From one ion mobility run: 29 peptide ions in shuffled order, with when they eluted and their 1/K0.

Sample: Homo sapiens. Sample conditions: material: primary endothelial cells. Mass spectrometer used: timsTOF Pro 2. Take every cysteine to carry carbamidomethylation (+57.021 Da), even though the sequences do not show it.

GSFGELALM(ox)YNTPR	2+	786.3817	38.3	1.061
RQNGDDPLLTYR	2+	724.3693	20.0	1.002
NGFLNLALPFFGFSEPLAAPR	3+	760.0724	64.1	1.023
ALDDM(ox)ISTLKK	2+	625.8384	17.8	0.939
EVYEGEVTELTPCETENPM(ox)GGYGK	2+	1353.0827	31.1	1.308
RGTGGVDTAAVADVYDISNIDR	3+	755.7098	42.3	1.032
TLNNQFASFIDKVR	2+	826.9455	45.6	1.091
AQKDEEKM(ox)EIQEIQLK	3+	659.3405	18.4	0.890
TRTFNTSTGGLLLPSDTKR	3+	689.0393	26.3	0.994
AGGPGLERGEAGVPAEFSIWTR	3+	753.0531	46.5	0.914
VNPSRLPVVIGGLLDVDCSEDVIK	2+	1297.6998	58.5	1.368
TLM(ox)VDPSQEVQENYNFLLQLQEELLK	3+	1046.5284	63.7	1.073
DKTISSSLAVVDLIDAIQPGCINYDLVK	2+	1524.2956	62.2	1.456
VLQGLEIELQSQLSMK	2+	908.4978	53.5	1.189
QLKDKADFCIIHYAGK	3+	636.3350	24.1	0.927
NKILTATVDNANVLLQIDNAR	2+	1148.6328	48.6	1.281
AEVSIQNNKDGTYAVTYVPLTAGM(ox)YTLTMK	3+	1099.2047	51.1	1.320
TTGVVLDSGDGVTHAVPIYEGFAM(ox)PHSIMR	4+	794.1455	48.5	1.063
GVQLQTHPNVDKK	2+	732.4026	9.4	1.032
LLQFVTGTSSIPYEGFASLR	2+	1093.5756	58.4	1.269
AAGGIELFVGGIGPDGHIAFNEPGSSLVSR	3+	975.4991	57.4	1.040
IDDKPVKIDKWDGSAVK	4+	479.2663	19.0	0.818
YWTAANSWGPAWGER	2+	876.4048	43.7	1.108
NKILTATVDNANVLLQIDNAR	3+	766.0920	48.7	1.030
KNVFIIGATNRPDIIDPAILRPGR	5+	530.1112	47.6	0.876
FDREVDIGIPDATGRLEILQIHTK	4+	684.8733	49.3	0.952
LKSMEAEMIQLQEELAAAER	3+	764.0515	56.0	0.927
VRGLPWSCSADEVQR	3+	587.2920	25.7	0.818
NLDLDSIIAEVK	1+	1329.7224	55.9	1.507